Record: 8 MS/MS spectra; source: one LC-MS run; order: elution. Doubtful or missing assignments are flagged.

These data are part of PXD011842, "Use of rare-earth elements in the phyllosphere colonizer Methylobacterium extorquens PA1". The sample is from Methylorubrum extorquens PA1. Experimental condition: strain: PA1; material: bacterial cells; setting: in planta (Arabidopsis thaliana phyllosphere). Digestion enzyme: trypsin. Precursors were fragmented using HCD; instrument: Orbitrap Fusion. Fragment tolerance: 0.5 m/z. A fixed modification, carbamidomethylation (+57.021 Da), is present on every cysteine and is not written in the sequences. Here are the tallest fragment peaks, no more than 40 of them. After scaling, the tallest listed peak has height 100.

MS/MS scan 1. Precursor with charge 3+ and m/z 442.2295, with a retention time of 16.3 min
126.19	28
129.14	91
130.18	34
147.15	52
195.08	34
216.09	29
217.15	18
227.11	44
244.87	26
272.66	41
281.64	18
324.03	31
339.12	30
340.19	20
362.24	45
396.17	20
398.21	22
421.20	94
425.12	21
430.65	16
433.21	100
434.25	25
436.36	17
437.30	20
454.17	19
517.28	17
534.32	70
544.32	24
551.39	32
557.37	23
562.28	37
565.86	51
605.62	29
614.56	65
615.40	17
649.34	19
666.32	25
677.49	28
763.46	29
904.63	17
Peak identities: 433.21: y4 | 421.20: b4 | 129.14: y1-H2O | 534.32: b5 | 614.56: y11^2+ | 147.15: y1 | 565.86: y10^2+ | 362.24: y3 | 562.28: y5 | 195.08: b2 | 339.12: y6^2+ | 763.46: b7 | 677.49: y6 | 434.25: y4 M+1 | 544.32: y5-H2O | 396.17: y7^2+ | 281.64: y5^2+ | 904.63: y8 | 436.36: precursor-H2O^3+
Suggested sequence: PPPELNDEASKK
Match confidence: 0.99
Molecular formula: C57H93N15O21
Theoretical neutral mass: 1323.6670 Da
Error: -0.3 ppm
Neutral mass: 1323.667 Da

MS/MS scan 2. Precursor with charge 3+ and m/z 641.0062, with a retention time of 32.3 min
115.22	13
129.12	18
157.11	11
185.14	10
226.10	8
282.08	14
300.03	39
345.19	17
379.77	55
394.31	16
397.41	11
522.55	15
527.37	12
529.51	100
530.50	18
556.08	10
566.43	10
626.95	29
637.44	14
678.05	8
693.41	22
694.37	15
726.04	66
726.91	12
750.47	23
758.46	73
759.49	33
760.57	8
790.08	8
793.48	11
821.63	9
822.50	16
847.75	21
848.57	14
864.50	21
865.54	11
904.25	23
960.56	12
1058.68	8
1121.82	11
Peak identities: 529.51: y10^2+ | 758.46: y7 | 726.04: y15^2+ | 379.77: y7^2+ | 759.49: y7 M+1 | 904.25: y18^2+ | 847.75: y17^2+ | 864.50: b9 | 129.12: y1-H2O | 345.19: y3 | 637.44: a6 | 960.56: y9 | 527.37: y16^3+ | 397.41: b8^2+ | 793.48: b8 | 865.54: b9 M+1 | 790.08: y16^2+
Suggested sequence: (carb)-ALDKPPAGAPSDPSTKPTK
Match confidence: 0.45
Could also be: something unlisted, 0.55
Neutral mass: 1919.997 Da

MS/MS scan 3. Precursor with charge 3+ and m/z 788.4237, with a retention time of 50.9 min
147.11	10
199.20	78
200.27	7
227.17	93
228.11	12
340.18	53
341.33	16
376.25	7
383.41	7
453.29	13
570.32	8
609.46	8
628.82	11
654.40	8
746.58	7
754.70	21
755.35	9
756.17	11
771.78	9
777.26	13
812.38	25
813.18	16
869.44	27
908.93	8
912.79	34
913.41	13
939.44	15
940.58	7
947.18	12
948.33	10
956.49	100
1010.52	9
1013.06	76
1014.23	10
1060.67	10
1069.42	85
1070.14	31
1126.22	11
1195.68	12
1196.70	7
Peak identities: 227.17: b2 | 1069.42: y21^2+ | 199.20: a2 | 340.18: b3 | 812.38: y16^2+ | 939.44: y9 | 913.41: b18^2+ | 453.29: b4 | 947.18: y19-H2O^2+ | 1195.68: y12 | 147.11: y1 | 1010.52: y10 | 755.35: y15^2+ | 609.46: b6-H2O | 1196.70: y12 M+1 | 376.25: y4 | 940.58: y9 M+1
Suggested sequence: IIIISSIN(deam)GQKGQAGQTNYSAAK
Match confidence: 0.40
Could also be: IIIISSINGQ(deam)KGQAGQTNYSAAK, 0.30; IIIISSINGQKGQ(deam)AGQTNYSAAK, 0.15; something unlisted, 0.15
Neutral mass: 2362.249 Da

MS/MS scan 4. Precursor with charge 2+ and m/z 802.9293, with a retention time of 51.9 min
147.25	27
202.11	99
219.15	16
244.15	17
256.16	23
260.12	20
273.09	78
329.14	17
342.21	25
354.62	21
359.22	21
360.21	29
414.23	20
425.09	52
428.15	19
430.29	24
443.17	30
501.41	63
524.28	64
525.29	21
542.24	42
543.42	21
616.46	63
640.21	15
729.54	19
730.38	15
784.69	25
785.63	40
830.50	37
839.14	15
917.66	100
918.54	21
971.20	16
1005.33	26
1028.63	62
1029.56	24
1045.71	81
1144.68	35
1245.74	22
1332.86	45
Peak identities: 917.66: y9 | 202.11: b2 | 1045.71: y10 | 273.09: b3 | 616.46: y6 | 501.41: y5 | 1332.86: y13 | 542.24: b6-H2O | 830.50: y8 | 1144.68: y11 | 443.17: b5-H2O | 360.21: b4 | 147.25: y1 | 342.21: b4-H2O | 430.29: y4 | 256.16: b3-NH3 | 1245.74: y12 | 918.54: y9 M+1 | 359.22: y3 | 260.12: y2 | 729.54: y7
Suggested sequence: NSASTVQSTLN(deam)AAVLK
Match confidence: 0.99
Molecular formula: C67H117N19O26
Theoretical neutral mass: 1603.8417 Da
Error: +1.5 ppm
Neutral mass: 1603.844 Da

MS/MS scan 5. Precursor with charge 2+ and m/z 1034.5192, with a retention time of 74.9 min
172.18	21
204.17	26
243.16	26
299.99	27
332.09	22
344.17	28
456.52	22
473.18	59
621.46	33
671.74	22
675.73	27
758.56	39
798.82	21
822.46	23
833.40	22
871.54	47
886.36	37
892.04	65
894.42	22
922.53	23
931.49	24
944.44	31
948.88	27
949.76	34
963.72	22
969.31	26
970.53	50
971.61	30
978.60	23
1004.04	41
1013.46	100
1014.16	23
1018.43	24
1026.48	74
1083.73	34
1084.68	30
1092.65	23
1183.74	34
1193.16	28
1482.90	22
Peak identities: 1026.48: precursor-NH3^2+ | 473.18: b5 | 970.53: y10 | 871.54: y9 | 758.56: y8 | 886.36: b9 | 1083.73: y11 | 621.46: y7 | 971.61: y10 M+1 | 344.17: b4 | 948.88: y19^2+ | 204.17: y2 | 1482.90: y15 | 172.18: b2 | 798.82: y16^2+
Suggested sequence: (carb)-GADGEIDNAVLVLHGTTGTGK
Match confidence: 0.85
Could also be: something unlisted, 0.15
Molecular formula: C86H142N26O33
Theoretical neutral mass: 2067.0233 Da
Error: +0.3 ppm
Neutral mass: 2067.024 Da

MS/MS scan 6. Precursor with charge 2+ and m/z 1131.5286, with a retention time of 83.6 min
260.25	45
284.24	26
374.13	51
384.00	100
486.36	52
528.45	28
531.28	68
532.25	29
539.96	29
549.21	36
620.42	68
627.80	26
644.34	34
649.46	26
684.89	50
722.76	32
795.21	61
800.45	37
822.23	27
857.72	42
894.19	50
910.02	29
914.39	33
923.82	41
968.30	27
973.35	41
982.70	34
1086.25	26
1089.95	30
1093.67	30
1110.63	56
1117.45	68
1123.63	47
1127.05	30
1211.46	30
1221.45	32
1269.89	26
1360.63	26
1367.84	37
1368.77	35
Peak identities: 620.42: b6 | 531.28: b5-H2O | 486.36: y4 | 260.25: y2 | 857.72: y17^2+ | 1367.84: y13 | 549.21: b5 | 1368.77: y13 M+1 | 644.34: y6 | 532.25: b5-H2O M+1 | 822.23: y16^2+
Suggested sequence: (carb)-AADTFAMGSPGFGHDLSAPELK
Match confidence: 0.40
Could also be: something unlisted, 0.60
Neutral mass: 2261.043 Da

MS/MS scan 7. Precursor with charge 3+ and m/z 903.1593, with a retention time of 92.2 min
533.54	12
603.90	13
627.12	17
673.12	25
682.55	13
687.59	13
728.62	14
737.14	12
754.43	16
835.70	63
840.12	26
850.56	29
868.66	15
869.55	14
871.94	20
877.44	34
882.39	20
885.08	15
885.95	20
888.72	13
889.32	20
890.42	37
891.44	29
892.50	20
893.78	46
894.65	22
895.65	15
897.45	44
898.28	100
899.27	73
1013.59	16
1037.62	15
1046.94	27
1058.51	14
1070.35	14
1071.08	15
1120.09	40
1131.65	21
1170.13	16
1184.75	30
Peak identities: 835.70: y15^2+ or y22^3+ | 1120.09: y20^2+ | 840.12: b15^2+ | 1013.59: y18^2+ | 1037.62: b9 | 1070.35: y19^2+ | 687.59: y6
Suggested sequence: TTHEVLNELGIKDDLLEVAVQLEK picked at isotope +1
Match confidence: 0.75
Could also be: something unlisted, 0.25
Neutral mass: 2706.456 Da (M+1 peak)

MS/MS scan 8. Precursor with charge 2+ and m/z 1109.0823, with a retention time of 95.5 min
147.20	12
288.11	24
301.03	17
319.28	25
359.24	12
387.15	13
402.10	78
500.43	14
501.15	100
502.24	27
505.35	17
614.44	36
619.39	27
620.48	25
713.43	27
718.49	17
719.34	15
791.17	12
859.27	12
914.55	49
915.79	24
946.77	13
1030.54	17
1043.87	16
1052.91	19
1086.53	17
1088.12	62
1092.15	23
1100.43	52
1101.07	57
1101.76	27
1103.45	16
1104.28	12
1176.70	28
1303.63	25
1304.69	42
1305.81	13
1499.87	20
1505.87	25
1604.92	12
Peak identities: 501.15: b5 | 402.10: b4 | 1100.43: precursor-H2O^2+ | 914.55: y8 | 1304.69: y11 | 614.44: b6 | 1176.70: y10 | 713.43: b7 | 619.39: y5 | 502.24: b5 M+1 | 1303.63: b12 | 319.28: y3 | 1499.87: b14 | 718.49: y6 | 505.35: y4 | 1305.81: y11 M+1 | 147.20: y1 | 859.27: y15^2+
Suggested sequence: (carb)-ATGEVLVAEKFDPVVNWATK
Match confidence: 0.85
Could also be: something unlisted, 0.15
Molecular formula: C101H157N25O31
Theoretical neutral mass: 2216.1477 Da
Error: +1.0 ppm
Neutral mass: 2216.150 Da